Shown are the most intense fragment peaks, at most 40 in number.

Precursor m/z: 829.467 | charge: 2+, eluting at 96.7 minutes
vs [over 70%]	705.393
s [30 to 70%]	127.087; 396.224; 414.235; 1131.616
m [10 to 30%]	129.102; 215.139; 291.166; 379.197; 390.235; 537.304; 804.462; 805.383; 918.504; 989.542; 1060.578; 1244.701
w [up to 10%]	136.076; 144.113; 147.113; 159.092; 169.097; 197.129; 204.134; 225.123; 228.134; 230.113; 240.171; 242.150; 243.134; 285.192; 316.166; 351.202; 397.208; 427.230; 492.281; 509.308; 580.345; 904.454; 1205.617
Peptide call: EIK[+43.0058]IAAANVPAFVSGK (probable, 90%)
Modifications: carbamylation on K3
Explained intensity: 77%
Order taken from the database: E1-I2, P10-A11
Peak labels:
- 129.102: y1-H2O
- 147.113: y1
- 169.097: int(PA)
- 197.129: int(VP)
- 204.134: y2
- 215.139: a2
- 225.123: b2-H2O
- 243.134: b2
- 285.192: int(IK[+43.0058])
- 291.166: y3
- 316.166: int(PAF)
- 390.235: y4
- 396.224: b3-H2O
- 397.208: b3-NH3
- 414.235: b3
- 509.308: b4-H2O
- 537.304: y5
- 580.345: b5-H2O
- 705.393: y7
- 804.462: y8
- 918.504: y9
- 989.542: y10
- 1060.578: y11
- 1131.616: y12
- 1244.701: y13

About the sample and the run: The digest was prepared with trypsin. The instrument in this experiment was Q Exactive HF; ions were fragmented by HCD.